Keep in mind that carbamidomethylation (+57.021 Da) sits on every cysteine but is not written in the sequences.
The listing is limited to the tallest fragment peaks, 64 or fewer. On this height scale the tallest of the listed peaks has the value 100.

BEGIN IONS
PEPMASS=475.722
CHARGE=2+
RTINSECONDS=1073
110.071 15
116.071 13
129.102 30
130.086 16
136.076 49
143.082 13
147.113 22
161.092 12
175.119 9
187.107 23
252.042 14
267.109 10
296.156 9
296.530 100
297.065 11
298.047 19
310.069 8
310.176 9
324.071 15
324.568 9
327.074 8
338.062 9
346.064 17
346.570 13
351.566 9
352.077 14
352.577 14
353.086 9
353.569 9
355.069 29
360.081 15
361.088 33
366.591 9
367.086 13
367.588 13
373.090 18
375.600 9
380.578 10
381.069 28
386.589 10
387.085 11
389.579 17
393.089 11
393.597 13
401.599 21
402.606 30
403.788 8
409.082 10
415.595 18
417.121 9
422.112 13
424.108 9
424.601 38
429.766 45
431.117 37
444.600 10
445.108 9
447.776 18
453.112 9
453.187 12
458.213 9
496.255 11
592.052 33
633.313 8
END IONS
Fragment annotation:
ion	m/z
y1	147.113
y2	310.176
y3	496.255
y4	633.313
y1-H2O	129.102
y1-NH3	130.086
a2	161.092
immonium H	110.071
immonium Y	136.076
Suggested sequence: STEHWYK
Chance of being right: 0.70
Other possibilities: none in contention
Observed mass: 949.429 Da

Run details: The protease used was trypsin. For these measurements the instrument was Q Exactive and fragmentation was done by HCD.